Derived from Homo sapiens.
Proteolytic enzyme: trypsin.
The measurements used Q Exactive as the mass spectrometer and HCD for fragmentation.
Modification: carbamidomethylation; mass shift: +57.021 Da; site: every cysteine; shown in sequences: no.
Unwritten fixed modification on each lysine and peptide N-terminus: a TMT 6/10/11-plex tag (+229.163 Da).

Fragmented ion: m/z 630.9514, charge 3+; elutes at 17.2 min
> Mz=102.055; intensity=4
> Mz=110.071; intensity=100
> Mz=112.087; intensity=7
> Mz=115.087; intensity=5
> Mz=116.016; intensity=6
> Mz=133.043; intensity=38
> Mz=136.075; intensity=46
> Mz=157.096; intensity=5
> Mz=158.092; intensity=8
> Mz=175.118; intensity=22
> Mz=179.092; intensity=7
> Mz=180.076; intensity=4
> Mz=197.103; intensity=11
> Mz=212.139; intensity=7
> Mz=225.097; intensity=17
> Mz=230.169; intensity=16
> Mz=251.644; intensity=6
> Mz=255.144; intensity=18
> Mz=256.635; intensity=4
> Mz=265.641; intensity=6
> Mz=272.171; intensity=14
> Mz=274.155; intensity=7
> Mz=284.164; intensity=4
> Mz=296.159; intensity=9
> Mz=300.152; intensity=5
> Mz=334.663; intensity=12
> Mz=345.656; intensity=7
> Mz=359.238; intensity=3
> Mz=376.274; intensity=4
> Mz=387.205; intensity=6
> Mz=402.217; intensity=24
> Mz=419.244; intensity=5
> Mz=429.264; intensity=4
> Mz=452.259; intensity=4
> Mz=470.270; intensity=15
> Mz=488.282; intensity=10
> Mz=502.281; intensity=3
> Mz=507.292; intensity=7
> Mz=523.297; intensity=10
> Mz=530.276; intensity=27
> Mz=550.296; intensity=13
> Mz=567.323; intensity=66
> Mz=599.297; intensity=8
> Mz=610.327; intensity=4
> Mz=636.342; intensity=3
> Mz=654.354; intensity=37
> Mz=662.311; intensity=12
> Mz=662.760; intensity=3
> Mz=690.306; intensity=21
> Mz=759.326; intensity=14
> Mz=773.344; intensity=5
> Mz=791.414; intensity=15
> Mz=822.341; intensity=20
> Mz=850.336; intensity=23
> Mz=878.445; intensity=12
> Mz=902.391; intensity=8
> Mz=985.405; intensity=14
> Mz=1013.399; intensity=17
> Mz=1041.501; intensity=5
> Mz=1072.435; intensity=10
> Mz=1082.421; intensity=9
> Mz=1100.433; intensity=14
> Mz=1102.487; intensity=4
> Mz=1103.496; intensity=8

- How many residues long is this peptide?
  Number of residues: 14.

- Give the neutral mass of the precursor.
  (m/z − 1.00728) × 3 = 1889.832 Da.

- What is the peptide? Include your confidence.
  {"GDQCCYSHSPPTPR": "99%"}

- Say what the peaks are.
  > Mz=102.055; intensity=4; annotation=n/a
> Mz=110.071; intensity=100; annotation=imm H
> Mz=112.087; intensity=7; annotation=imm R-NH3
> Mz=115.087; intensity=5; annotation=n/a
> Mz=116.016; intensity=6; annotation=n/a
> Mz=133.043; intensity=38; annotation=imm C(cam)
> Mz=136.075; intensity=46; annotation=imm Y
> Mz=157.096; intensity=5; annotation=n/a
> Mz=158.092; intensity=8; annotation=y1-NH3
> Mz=175.118; intensity=22; annotation=y1
> Mz=179.092; intensity=7; annotation=n/a
> Mz=180.076; intensity=4; annotation=n/a
> Mz=197.103; intensity=11; annotation=SH-CO internal
> Mz=212.139; intensity=7; annotation=n/a
> Mz=225.097; intensity=17; annotation=SH internal
> Mz=230.169; intensity=16; annotation=cleaved tag
> Mz=251.644; intensity=6; annotation=n/a
> Mz=255.144; intensity=18; annotation=y2-NH3
> Mz=256.635; intensity=4; annotation=n/a
> Mz=265.641; intensity=6; annotation=n/a
> Mz=272.171; intensity=14; annotation=y2
> Mz=274.155; intensity=7; annotation=n/a
> Mz=284.164; intensity=4; annotation=y5++
> Mz=296.159; intensity=9; annotation=PPT internal
> Mz=300.152; intensity=5; annotation=n/a
> Mz=334.663; intensity=12; annotation=n/a
> Mz=345.656; intensity=7; annotation=n/a
> Mz=359.238; intensity=3; annotation=n/a
> Mz=376.274; intensity=4; annotation=n/a
> Mz=387.205; intensity=6; annotation=y7-H2O++
> Mz=402.217; intensity=24; annotation=b2
> Mz=419.244; intensity=5; annotation=n/a
> Mz=429.264; intensity=4; annotation=n/a
> Mz=452.259; intensity=4; annotation=y4-H2O
> Mz=470.270; intensity=15; annotation=y4
> Mz=488.282; intensity=10; annotation=n/a
> Mz=502.281; intensity=3; annotation=a3
> Mz=507.292; intensity=7; annotation=n/a
> Mz=523.297; intensity=10; annotation=n/a
> Mz=530.276; intensity=27; annotation=b3
> Mz=550.296; intensity=13; annotation=y5-NH3
> Mz=567.323; intensity=66; annotation=y5
> Mz=599.297; intensity=8; annotation=n/a
> Mz=610.327; intensity=4; annotation=n/a
> Mz=636.342; intensity=3; annotation=y6-H2O
> Mz=654.354; intensity=37; annotation=y6
> Mz=662.311; intensity=12; annotation=a4
> Mz=662.760; intensity=3; annotation=b9++
> Mz=690.306; intensity=21; annotation=b4
> Mz=759.326; intensity=14; annotation=n/a
> Mz=773.344; intensity=5; annotation=n/a
> Mz=791.414; intensity=15; annotation=y7
> Mz=822.341; intensity=20; annotation=a5
> Mz=850.336; intensity=23; annotation=b5
> Mz=878.445; intensity=12; annotation=y8
> Mz=902.391; intensity=8; annotation=n/a
> Mz=985.405; intensity=14; annotation=a6
> Mz=1013.399; intensity=17; annotation=b6
> Mz=1041.501; intensity=5; annotation=y9
> Mz=1072.435; intensity=10; annotation=a7
> Mz=1082.421; intensity=9; annotation=b7-H2O
> Mz=1100.433; intensity=14; annotation=b7
> Mz=1102.487; intensity=4; annotation=n/a
> Mz=1103.496; intensity=8; annotation=n/a

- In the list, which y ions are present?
  y1, y2, y4, y5, y6, y7, y8 and y9.

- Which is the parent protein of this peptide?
  tRNA (guanine(26)-N(2))-dimethyltransferase (TRMT1, Q9NXH9), residues 617 to 630.

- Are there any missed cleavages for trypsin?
  No.